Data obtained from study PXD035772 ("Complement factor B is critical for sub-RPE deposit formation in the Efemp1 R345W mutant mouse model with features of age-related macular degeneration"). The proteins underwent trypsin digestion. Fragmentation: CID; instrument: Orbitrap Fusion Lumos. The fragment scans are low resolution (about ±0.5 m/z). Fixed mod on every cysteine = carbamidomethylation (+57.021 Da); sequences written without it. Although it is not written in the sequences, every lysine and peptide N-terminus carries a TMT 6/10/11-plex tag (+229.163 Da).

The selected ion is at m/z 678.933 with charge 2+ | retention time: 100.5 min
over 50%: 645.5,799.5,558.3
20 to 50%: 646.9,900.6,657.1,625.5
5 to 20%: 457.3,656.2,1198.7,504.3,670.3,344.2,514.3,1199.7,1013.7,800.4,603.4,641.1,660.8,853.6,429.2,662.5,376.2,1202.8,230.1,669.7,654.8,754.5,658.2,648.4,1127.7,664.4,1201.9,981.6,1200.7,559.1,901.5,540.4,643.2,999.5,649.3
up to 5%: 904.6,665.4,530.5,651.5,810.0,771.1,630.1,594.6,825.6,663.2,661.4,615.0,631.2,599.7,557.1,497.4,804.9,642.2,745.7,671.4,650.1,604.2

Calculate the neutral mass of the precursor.
Subtract 1.00728 from the m/z and multiply the result by 2: 1355.851 Da.

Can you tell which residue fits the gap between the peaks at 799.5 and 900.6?
gap=101.1; residue=threonine (T); residue mass=101.0

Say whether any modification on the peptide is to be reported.
None.

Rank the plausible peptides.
{"NLTPVVQK": 0.99}

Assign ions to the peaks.
344.2 b1 | 376.2 y1 | 429.2 a2 | 457.3 b2 | 504.3 y2 | 530.5 a3 | 540.4 b3-H2O | 558.3 b3 | 603.4 y3 | 754.5 b5 | 799.5 y5 | 800.4 y5 isotope | 825.6 a6 | 853.6 b6 | 900.6 y6 | 901.5 y6 isotope | 981.6 b7 | 1013.7 y7

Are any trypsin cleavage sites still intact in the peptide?
No missed sites.

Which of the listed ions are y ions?
y1, y2, y3, y5, y6 and y7.

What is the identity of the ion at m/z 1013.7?
Peak at m/z 1013.7, assigned y7: the last 7 residues (LTPVVQK), charge 1+.

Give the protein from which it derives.
Lysosome-associated membrane glycoprotein 2 (Lamp2, P17047), residues 156 to 163.